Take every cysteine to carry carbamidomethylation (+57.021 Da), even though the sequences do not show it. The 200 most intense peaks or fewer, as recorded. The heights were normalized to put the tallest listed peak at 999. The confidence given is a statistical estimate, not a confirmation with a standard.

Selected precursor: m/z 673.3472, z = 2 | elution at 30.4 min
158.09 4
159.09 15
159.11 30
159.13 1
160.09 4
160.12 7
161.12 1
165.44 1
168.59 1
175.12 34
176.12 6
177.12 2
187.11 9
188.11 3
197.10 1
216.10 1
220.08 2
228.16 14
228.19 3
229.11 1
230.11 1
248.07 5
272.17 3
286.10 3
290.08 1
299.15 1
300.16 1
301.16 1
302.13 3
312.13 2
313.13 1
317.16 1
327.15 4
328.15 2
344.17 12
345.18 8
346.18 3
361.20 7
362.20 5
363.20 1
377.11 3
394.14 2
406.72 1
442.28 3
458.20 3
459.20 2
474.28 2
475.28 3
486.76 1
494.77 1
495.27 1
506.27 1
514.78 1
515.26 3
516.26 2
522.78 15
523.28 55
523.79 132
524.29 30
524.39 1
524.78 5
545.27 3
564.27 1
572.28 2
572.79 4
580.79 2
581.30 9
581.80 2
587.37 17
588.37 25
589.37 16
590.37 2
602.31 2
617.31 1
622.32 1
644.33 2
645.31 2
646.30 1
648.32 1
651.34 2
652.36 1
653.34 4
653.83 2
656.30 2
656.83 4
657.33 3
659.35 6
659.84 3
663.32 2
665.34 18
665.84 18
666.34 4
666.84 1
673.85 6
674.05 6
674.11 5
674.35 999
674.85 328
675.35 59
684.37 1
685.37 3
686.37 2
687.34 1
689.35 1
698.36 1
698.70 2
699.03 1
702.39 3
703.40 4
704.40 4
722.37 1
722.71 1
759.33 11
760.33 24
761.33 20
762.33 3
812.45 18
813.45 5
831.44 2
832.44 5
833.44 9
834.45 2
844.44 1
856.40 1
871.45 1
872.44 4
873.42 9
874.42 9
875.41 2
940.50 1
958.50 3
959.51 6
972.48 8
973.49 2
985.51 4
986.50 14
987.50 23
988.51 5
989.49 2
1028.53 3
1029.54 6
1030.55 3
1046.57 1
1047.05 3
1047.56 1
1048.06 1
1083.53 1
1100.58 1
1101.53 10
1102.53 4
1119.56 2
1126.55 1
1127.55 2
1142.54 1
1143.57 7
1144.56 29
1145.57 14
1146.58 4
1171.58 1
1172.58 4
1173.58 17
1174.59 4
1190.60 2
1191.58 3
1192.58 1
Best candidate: SVDGREDLIWR, high, 99%
Modified residues: none
Formula: C58H92N18O19
Explained intensity: 8%
Bonds covered: 8 of 10
Organism: Equus caballus
Measured neutral mass: 1344.680 Da
Peak identities: y1 at 175.12, y2 at 361.20, y3 at 474.28, y4 at 587.37, y5 at 702.39, y6 at 831.44, y8++ at 522.78, b2 at 187.11, b3 at 302.13, b5 at 515.26, b7 at 759.33, b10 at 1171.58, y1-NH3 at 158.09, y2-NH3 at 344.17, y5-NH3 at 685.37, a2 at 159.11, int(DGRE) at 458.20, immonium W at 159.09, immonium W isotope at 160.09, a2 isotope at 160.12, a2 2nd isotope at 161.12, y1 isotope at 176.12, b2 isotope at 188.11, int(DGRE) isotope at 459.20, y5-NH3 isotope at 686.37

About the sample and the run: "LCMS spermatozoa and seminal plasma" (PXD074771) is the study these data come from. organism=Equus caballus. Experimental condition: material: spermatozoa (semen pellet). The proteins underwent trypsin digestion. Precursors were fragmented using HCD; instrument: Q Exactive HF.